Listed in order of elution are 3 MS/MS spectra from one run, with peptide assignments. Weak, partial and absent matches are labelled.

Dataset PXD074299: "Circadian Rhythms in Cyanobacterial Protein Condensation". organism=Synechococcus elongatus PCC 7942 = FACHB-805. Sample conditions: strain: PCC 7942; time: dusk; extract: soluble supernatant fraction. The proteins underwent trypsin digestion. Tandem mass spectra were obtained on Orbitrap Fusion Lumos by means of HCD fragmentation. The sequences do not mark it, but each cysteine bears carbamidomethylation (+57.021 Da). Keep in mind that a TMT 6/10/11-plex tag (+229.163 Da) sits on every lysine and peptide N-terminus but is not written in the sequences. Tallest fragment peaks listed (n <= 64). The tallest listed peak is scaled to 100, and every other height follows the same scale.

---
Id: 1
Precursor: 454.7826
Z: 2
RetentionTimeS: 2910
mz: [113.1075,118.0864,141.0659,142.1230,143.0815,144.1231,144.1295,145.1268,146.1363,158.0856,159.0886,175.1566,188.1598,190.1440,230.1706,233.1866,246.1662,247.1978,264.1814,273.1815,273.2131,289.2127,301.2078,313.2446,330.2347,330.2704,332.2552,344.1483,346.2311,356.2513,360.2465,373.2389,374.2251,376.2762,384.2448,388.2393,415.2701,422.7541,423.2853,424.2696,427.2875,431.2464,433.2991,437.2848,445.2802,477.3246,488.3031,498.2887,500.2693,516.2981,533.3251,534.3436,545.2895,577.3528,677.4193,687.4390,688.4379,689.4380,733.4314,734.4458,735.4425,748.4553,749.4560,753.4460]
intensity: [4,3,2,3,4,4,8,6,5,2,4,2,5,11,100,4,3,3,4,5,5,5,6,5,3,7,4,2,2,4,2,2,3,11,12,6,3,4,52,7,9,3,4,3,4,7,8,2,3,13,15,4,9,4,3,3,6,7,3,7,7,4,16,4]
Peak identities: nothing assigned
Ranking: no confident match

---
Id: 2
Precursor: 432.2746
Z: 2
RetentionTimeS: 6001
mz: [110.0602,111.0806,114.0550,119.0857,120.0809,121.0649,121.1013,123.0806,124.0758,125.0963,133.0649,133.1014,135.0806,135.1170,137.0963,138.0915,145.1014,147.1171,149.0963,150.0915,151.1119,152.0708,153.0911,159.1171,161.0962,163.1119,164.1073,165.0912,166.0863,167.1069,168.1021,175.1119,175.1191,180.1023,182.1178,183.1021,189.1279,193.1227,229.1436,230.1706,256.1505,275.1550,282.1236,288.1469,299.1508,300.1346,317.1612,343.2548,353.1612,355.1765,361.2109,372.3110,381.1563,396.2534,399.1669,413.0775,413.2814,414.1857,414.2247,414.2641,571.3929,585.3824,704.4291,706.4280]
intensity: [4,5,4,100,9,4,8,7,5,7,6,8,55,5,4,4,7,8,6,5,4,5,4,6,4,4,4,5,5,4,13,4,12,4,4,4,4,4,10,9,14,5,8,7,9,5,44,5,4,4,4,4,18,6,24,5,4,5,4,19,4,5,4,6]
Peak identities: nothing assigned
Ranking: none found

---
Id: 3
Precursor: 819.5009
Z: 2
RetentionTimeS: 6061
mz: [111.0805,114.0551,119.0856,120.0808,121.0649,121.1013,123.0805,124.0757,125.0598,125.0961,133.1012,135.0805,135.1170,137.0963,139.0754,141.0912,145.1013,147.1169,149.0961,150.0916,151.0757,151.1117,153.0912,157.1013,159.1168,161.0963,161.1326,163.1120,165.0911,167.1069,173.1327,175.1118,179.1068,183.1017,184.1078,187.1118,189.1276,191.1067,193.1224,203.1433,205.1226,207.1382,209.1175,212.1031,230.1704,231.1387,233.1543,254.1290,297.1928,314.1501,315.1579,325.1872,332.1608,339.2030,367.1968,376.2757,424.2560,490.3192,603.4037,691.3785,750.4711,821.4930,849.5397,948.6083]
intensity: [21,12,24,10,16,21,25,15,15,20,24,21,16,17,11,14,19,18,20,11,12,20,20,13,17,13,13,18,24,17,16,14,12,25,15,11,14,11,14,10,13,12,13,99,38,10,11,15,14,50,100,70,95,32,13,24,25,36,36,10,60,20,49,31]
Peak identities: nothing assigned
Ranking: none found